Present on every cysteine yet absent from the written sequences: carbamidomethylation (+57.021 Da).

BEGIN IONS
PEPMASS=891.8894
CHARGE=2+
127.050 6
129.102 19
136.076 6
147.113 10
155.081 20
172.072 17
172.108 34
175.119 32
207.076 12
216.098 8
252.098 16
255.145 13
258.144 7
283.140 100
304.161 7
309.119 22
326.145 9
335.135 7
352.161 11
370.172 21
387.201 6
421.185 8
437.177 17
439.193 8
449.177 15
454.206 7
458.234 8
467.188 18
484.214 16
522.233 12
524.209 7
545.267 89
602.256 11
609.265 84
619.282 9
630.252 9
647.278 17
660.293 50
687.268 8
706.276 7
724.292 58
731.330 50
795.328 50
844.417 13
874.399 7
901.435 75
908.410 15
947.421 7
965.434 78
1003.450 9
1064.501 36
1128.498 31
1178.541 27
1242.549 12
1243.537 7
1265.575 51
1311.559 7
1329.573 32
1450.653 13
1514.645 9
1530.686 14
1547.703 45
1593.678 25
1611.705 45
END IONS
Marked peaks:
ion	m/z
imm Y	136.076
internal PG	155.081
b2	172.072
y1	175.119
internal QS	216.098
b3-NH3	252.098
internal PGQ	283.140
y2	304.161
b4-NH3	309.119
b4	326.145
internal NYG	335.135
internal PGQS	370.172
y3-CH4SO	387.201
b5-NH3	437.177
b5	454.206
y4-CH4SO	458.234
internal PGQSN	484.214
y4	522.233
b6-NH3	524.209
y5-CH4SO	545.267
y5	609.265
internal PGQSNY	647.278
y6-CH4SO	660.293
y6-H2O	706.276
y6	724.292
y7-CH4SO	731.330
y7	795.328
y8-CH4SO	844.417
y9-CH4SO	901.435
y8	908.410
y9-H2O	947.421
y9	965.434
y10-CH4SO	1064.501
y10	1128.498
y11-CH4SO	1178.541
y11	1242.549
b13-H2O	1243.537
y12-CH4SO	1265.575
y12-H2O	1311.559
y12	1329.573
y14-CH4SO	1450.653
y14	1514.645
y15-CH4SO	1547.703
y15	1611.705
Sequences that fit:
- GNPGQSNYGLAN(deam)SAM(ox)ER: 99%
Mods: deamidation on N12 and oxidation on M15; Elemental formula: C71H111N23O29S; Monoisotopic mass: 1781.7639 Da; Intensity explained: 83%; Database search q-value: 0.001; Observed mass: 1781.764 Da; Order taken from the database: G1-N2, A14-M15

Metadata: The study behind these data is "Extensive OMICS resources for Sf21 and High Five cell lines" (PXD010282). Species in the dataset: Spodoptera frugiperda and Trichoplusia ni. Experimental condition: strain: Sf21; material: cells; extract: tryptic peptides, high pH reversed-phase prefractionated; method: MaxQuant Andromeda peak list, HCD FTMS. Digestion enzyme: trypsin. Peaks come from MaxQuant's processed lists, in which most multiply charged fragments are given as 1+.